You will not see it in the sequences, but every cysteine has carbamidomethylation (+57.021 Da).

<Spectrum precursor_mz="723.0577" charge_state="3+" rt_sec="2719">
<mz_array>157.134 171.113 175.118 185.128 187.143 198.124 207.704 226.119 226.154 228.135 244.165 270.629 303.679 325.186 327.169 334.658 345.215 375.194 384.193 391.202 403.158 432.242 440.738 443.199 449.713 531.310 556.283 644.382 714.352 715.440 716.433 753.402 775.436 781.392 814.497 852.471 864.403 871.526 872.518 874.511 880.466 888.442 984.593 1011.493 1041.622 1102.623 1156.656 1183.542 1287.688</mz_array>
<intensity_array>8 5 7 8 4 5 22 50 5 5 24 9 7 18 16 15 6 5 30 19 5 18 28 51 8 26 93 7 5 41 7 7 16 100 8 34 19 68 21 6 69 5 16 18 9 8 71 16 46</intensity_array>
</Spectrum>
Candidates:
* GRNDIPQVMN[+0.9840]GLGVAIVSTPK: near certain, 99%
Modified residues: deamidation on N10 | Intensity explained: 81% | Cleavages seen: 15 of 20 | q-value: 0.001 | Residues whose order the peaks leave open: G1-D4, A15-I16, P20-K21
Peak labels: 244.165 (y2+) | 345.215 (y3+) | 432.242 (y4+) | 531.310 (y5+) | 715.440 (y7+) | 814.497 (y8+) | 871.526 (y9+) | 984.593 (y10+) | 1041.622 (y11+) | 1156.656 (y12+) | 1287.688 (y13+) | 443.199 (b4+) | 556.283 (b5+) | 327.169 (b6++) | 781.392 (b7+) | 391.202 (b7++) | 880.466 (b8+) | 440.738 (b8++) | 1011.493 (b9+) | 1183.542 (b11+) | 226.154 (y2-H2O+) | 753.402 (a7+) | 852.471 (a8+) | 157.134 (internal AI-CO) | 171.113 (internal GL) | 185.128 (internal AI) | 198.124 (internal PQ-CO) | 226.119 (internal PQ) | 228.135 (internal QV) | 325.186 (internal PQV)

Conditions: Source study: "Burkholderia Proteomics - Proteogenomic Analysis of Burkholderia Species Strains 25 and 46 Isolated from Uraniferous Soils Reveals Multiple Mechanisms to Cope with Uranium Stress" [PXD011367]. organism=Burkholderia sp. H5.7(2011). Sample conditions: strain: SRS-46; genome: SAMN08567954; material: cells; treatment: untreated (no uranium); dose: 0 µM uranium; time: 1 day; medium: 4 M medium with 0.04% yeast extract. The protease used was trypsin. Acquisition instrument: Q Exactive.